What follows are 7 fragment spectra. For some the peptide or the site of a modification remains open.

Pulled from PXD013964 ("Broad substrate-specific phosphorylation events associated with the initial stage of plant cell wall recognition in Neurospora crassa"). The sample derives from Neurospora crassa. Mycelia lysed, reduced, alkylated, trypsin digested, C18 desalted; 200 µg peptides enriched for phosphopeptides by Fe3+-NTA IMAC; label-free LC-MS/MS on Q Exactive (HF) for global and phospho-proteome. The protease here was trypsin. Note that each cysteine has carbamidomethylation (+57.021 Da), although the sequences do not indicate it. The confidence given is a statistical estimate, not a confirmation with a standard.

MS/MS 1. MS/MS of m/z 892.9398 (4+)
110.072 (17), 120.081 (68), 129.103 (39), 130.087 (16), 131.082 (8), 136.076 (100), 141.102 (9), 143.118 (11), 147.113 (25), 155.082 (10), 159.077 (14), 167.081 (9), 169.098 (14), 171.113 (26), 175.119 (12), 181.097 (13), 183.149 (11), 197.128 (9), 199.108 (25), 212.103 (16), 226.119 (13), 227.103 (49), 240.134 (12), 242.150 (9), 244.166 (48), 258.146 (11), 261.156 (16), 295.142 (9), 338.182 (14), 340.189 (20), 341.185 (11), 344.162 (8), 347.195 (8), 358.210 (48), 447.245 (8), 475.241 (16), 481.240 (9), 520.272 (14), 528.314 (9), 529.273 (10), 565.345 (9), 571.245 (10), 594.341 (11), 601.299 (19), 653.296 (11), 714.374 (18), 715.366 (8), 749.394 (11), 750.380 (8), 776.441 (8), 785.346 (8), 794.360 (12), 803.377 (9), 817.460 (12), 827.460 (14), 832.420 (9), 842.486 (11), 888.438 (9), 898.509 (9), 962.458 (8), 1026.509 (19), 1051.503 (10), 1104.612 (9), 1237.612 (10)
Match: GLAPPIEKPPT[+79.9663]PPPSEASMSANDVSSLAAFGLPNK via the M+1 peak - 0.40; alternatively GLAPPIEKPPT[+79.9663]PPPSEASMSAN[+0.9840]DVSSLAAFGLPNK - 0.10
Fragment assignments for the leading candidate: 147.113 y1, 261.156 y2, 131.082 y2(2+), 358.210 y3, 528.314 y5, 817.460 y8, 1104.612 y11, 171.113 b2, 242.150 b3, 129.103 y1-H2O, 130.087 y1-NH3, 341.185 y3-NH3, 143.118 a2, 888.438 p-NH3(4+), 340.189 int(PIE), 120.081 imm. F

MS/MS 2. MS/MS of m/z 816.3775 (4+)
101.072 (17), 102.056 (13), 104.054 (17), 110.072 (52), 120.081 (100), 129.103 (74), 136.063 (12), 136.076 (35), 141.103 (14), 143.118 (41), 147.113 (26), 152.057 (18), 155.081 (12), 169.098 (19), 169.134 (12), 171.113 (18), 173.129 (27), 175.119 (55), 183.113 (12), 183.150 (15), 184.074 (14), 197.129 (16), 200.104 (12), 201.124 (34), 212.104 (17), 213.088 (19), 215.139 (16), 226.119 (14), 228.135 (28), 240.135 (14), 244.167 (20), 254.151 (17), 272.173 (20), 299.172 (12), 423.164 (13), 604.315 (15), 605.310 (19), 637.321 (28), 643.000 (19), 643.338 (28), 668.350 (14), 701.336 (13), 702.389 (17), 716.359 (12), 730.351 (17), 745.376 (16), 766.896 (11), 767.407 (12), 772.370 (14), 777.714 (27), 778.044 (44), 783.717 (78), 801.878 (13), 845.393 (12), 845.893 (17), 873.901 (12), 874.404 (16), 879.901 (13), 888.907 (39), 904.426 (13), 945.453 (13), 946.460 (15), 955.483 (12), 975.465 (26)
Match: VPLMYNADALNALSSGSGGS[+79.9663]SSRPQTGYSHR via the M+2 peak - 0.25; alternatively VPLMYNADALNALSSGSGGSS[+79.9663]SRPQTGYSHR via the M+2 peak - 0.15; alternatively VPLMYNADALNALSSGS[+79.9663]GGSSSRPQTGYSHR via the M+2 peak - 0.15; alternatively VPLMYNADALNALSSGSGGSSS[+79.9663]RPQTGYSHR via the M+2 peak - 0.10
Fragment assignments for the leading candidate: 175.119 y1, 945.453 y8, 197.129 b2, 604.315 b5, 904.426 b8, 975.465 b9, 801.878 y16-H3PO4(2+), 845.393 y17-H3PO4(2+), 888.907 y18-H3PO4(2+), 701.336 b6-NH3, 772.370 b7-NH3, 169.134 a2, 299.172 int(ALN), 101.072 imm. Q, 104.054 imm. M, 110.072 imm. H, 136.076 imm. Y, 845.893 y17-H3PO4(2+) 13C, 946.460 y8 13C

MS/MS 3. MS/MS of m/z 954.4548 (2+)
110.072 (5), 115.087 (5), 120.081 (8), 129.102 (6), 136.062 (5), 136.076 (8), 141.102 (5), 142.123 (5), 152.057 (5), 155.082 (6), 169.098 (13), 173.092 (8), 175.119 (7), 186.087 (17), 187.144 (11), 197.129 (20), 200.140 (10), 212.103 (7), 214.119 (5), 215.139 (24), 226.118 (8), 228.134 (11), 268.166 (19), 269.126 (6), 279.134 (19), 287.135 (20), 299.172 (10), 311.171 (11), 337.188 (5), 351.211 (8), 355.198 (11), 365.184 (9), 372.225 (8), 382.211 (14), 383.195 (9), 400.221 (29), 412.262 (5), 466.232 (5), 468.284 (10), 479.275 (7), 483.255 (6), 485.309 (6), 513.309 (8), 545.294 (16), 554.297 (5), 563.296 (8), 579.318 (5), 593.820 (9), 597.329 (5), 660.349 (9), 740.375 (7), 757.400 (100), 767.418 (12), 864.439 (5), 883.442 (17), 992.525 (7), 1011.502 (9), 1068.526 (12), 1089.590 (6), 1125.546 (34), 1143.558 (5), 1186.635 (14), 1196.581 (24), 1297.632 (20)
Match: LTANLTAGGGAGS[+79.9663]PPRQPY - 0.99
Monoisotopic mass: 1906.8938 Da
Intensity explained: 69%
Fragment assignments: 279.134 y2, 563.296 y4, 660.349 y5, 757.400 y6, 215.139 b2, 400.221 b4, 513.309 b5, 740.375 y6-NH3, 883.442 y8-H3PO4, 1011.502 y10-H3PO4, 1068.526 y11-H3PO4, 1125.546 y12-H3PO4, 1196.581 y13-H3PO4, 1297.632 y14-H3PO4, 197.129 b2-H2O, 268.166 b3-H2O, 382.211 b4-H2O, 383.195 b4-NH3, 597.329 b6-NH3, 187.144 a2, 372.225 a4, 485.309 a5, 155.082 int(TA-H2O), 173.092 int(TA), 186.087 int(AN), 200.140 int(NL-CO), 226.118 int(QP), 228.134 int(NL), 269.126 int(TAN-H2O), 287.135 int(TAN), 299.172 int(ANL), 479.275 int(PPRQ), 136.076 imm. Y

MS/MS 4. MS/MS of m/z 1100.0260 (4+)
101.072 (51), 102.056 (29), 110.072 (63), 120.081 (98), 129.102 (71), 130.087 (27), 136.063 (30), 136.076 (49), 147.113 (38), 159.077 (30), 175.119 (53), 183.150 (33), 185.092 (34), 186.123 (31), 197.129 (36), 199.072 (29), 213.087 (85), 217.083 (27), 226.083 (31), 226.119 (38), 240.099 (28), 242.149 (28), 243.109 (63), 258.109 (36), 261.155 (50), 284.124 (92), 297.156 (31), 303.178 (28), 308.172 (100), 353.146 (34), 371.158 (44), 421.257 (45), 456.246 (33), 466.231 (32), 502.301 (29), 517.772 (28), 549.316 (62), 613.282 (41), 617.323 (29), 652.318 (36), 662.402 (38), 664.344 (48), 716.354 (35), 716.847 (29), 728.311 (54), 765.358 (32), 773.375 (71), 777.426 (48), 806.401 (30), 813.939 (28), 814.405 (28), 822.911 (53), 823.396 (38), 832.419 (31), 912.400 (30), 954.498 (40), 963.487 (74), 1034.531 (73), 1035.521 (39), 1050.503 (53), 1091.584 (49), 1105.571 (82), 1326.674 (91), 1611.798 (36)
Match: LGHLQLDADAAS[+79.9663]EQNVLPDASLEDTTPSTPQFSHLDQLNK via the M+1 peak - 0.90
Monoisotopic mass: 4395.0544 Da
Intensity explained: 69%
Fragment assignments: 147.113 y1, 261.155 y2, 502.301 y4, 617.323 y5, 954.498 y8, 1326.674 y11, 1611.798 y14, 806.401 y14(2+), 308.172 b3, 421.257 b4, 549.316 b5, 662.402 b6, 777.426 b7, 963.487 b9, 1034.531 b10, 517.772 b10(2+), 1105.571 b11, 129.102 y1-H2O, 130.087 y1-NH3, 652.318 b13-H3PO4(2+), 716.354 b14-H3PO4(2+), 773.375 b15-H3PO4(2+), 822.911 b16-H3PO4(2+), 159.077 int(AS), 185.092 int(PS), 199.072 int(DT-H2O), 213.087 int(PD), 217.083 int(DT), 226.119 int(PQ), 240.099 int(EQ-H2O), 242.149 int(LQ), 243.109 int(QN), 258.109 int(EQ), 284.124 int(PDA), 371.158 int(PDAS), 613.282 int(PDASLE), 101.072 imm. Q, 102.056 imm. E, 110.072 imm. H, 120.081 imm. F

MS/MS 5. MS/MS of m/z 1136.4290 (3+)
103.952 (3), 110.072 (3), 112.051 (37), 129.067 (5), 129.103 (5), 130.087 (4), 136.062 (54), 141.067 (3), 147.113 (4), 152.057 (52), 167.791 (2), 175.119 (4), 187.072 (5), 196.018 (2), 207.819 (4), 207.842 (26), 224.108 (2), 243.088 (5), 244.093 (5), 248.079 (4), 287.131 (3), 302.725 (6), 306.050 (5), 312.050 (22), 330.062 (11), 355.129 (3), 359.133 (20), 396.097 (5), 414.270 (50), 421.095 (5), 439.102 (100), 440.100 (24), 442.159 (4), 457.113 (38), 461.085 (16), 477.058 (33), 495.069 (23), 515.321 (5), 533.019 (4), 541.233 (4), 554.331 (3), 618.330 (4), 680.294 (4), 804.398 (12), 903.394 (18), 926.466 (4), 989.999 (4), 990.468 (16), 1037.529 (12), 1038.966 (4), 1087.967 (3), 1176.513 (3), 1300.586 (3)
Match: GAESDVGNGEASGDGEEGGSS[+79.9663]DGEGEGEGEGM[+15.9949]PGLK via the M+1 peak - 0.15; alternatively GAESDVGNGEASGDGEEGGS[+79.9663]SDGEGEGEGEGM[+15.9949]PGLK via the M+1 peak - 0.15; alternatively GAESDVGNGEAS[+79.9663]GDGEEGGSSDGEGEGEGEGM[+15.9949]PGLK via the M+1 peak - 0.15; alternatively GAES[+79.9663]DVGNGEASGDGEEGGSSDGEGEGEGEGM[+15.9949]PGLK via the M+1 peak - 0.10
Fragment assignments for the leading candidate: 147.113 y1, 414.270 y4, 618.330 y6, 804.398 y8, 990.468 y10, 1176.513 y12, 129.067 b2, 129.103 y1-H2O, 130.087 y1-NH3, 554.331 y6-CH4SO, 926.466 y10-CH4SO, 442.159 b5-H2O, 541.233 b6-H2O

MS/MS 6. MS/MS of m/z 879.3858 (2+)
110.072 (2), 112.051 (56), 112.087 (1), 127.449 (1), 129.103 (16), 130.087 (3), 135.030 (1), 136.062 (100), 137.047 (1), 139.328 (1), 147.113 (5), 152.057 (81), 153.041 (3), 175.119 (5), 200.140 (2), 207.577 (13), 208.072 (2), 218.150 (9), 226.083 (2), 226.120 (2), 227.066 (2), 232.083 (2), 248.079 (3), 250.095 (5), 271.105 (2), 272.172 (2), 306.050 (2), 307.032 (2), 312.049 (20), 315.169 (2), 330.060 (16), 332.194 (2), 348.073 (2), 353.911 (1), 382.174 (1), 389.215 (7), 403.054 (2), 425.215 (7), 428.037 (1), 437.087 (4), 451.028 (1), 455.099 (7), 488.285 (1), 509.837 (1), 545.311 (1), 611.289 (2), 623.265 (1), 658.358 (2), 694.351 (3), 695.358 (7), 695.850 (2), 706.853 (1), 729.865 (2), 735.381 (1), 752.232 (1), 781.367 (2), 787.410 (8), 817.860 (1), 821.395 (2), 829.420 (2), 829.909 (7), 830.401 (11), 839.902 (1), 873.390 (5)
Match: S[+79.9663]NSPSRFN[+0.9840]GGQGVGNAK - 0.90
Monoisotopic mass: 1756.7530 Da
Intensity explained: 18%
Fragment assignments: 147.113 y1, 218.150 y2, 332.194 y3, 389.215 y4, 488.285 y5, 545.311 y6, 787.410 y9, 695.358 y14(2+), 129.103 y1-H2O, 130.087 y1-NH3, 200.140 y2-H2O, 315.169 y3-NH3, 729.865 y15-H2O(2+), 271.105 b3-H3PO4, 611.289 b6-H3PO4, 873.390 b8-H3PO4, 830.401 p-H3PO4(2+), 112.087 imm. R-NH3

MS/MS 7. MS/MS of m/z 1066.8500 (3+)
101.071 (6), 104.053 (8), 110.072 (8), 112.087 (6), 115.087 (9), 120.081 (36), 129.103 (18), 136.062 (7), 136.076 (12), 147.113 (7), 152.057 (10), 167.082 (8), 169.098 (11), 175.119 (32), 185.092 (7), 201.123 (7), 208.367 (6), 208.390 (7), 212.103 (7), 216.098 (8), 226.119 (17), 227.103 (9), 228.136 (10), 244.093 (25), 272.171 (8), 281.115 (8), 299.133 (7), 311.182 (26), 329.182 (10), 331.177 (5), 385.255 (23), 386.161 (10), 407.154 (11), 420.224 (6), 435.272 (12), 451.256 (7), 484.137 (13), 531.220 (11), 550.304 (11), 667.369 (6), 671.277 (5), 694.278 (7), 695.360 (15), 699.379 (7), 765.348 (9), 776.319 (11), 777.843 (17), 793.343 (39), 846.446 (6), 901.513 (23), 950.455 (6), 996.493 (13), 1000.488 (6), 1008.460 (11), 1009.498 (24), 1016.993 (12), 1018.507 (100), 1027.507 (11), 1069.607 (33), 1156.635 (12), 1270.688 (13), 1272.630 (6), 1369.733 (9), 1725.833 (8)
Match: CRS[+79.9663]PIVPGGGFDGTM[+15.9949]SIVNSPAPSVTTLQR via the M+1 peak - 0.90
Monoisotopic mass: 3196.5046 Da
Intensity explained: 36%
Fragment assignments: 175.119 y1, 901.513 y8, 451.256 y8(2+), 1069.607 y10, 1156.635 y11, 1270.688 y12, 1369.733 y13, 484.137 b3, 694.278 b5, 793.343 b6, 299.133 b2-H2O, 386.161 b3-H3PO4, 695.360 b6-H3PO4, 776.319 b6-NH3, 765.348 a6, 212.103 int(PGG), 531.220 int(PGGGFD), 101.071 imm. Q, 104.053 imm. M, 112.087 imm. R-NH3, 120.081 imm. F